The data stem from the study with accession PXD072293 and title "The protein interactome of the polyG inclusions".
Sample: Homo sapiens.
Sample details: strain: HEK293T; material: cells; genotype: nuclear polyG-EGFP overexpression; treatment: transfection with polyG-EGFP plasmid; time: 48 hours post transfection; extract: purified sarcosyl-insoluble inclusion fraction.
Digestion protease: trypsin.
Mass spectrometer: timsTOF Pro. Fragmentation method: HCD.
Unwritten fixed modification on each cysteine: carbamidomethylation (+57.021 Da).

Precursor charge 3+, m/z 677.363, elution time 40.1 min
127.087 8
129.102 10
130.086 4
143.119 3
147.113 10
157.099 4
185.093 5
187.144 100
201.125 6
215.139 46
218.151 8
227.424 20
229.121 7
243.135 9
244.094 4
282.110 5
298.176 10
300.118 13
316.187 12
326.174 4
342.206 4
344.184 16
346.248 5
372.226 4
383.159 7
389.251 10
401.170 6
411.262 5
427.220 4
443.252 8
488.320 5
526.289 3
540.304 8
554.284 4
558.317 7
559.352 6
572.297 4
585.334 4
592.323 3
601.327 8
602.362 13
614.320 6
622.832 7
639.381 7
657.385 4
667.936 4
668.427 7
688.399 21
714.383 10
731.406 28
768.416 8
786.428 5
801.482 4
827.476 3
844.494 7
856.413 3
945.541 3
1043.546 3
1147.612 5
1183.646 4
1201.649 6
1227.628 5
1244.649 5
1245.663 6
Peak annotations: y1-H2O 129.102 | y1-NH3 130.086 | y1 147.113 | internal PS-CO 157.099 | internal PS 185.093 | a2 187.144 | y2-NH3 201.125 | b2 215.139 | y2 218.151 | internal EV 229.121 | internal LE 243.135 | internal EN 244.094 | internal PSD-H2O 282.110 | b3-H2O 298.176 | internal PSD 300.118 | b3 316.187 | internal VEP 326.174 | internal LEV 342.206 | internal TLE 344.184 | y3-NH3 372.226 | y3 389.251 | internal PSDT 401.170 | b4-H2O 411.262 | internal TLEV 443.252 | y4 488.320 | b5-H2O 540.304 | b5 558.317 | y5-NH3 585.334 | y5 602.362 | y11-NH3++ 614.320 | y11++ 622.832 | b6-H2O 639.381 | b6 657.385 | y6-NH3 714.383 | y6 731.406 | b7-H2O 768.416 | b7 786.428 | y7-NH3 827.476 | y7 844.494 | y8 945.541 | y9-NH3 1043.546 | y10 1147.612 | y11-NH3 1227.628 | y11 1244.649 | y11 isotope 1245.663
Top hit: TITLEVEPSDTIENVK(+43.01)AK, 0.90
Modifications: carbamylation on K16
Elemental formula: C87H148N22O33
Intensity explained: 79%
Cleavages seen: 14 of 17